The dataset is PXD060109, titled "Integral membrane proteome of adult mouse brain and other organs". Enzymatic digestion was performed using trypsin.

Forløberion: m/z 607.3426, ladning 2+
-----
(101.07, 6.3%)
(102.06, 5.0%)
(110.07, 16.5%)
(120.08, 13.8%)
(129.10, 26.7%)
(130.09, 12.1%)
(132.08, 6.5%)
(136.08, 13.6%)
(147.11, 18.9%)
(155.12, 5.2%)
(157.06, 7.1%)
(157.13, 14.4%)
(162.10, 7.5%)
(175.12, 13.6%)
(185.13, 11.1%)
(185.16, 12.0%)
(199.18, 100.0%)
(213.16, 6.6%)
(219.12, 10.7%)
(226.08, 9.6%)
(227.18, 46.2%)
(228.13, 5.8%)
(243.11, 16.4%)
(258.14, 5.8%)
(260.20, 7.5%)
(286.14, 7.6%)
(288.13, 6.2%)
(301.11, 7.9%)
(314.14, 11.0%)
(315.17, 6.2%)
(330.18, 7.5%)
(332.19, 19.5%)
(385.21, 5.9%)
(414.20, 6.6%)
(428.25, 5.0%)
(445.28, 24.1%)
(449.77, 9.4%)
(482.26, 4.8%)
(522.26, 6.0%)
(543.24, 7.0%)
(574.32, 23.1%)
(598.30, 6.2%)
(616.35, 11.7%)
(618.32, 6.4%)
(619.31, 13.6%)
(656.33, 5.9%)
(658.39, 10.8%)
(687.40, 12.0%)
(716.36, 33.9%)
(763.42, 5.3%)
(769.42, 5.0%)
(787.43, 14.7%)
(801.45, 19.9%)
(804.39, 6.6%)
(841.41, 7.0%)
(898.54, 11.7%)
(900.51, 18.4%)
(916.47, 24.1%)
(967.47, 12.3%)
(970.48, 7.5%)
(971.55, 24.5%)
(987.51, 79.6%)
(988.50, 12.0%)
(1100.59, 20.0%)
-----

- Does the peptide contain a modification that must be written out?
  No, none.

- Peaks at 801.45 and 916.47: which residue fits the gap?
  The spacing comes out at 115.02. That corresponds to aspartate (D), residue mass 115.03.

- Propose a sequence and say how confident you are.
  ILADNLELNAK
Probability: 99%
Alternative assignments: none

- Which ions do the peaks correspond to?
  immonium E = 102.06 | y1-H2O = 129.10 | y1-NH3 = 130.09 | y1 = 147.11 | internal-LA-CO = 157.13 | internal-LA = 185.13 | a2 = 199.18 | b2 = 227.18 | internal-NL = 228.13 | internal-ADN = 301.11 | y3-NH3 = 315.17 | y3 = 332.19 | internal-LADN = 414.20 | y4 = 445.28 | y5 = 574.32 | y6 = 687.40 | y7 = 801.45 | y8 = 916.47 | y9-NH3 = 970.48 | y9 = 987.51 | y10 = 1100.59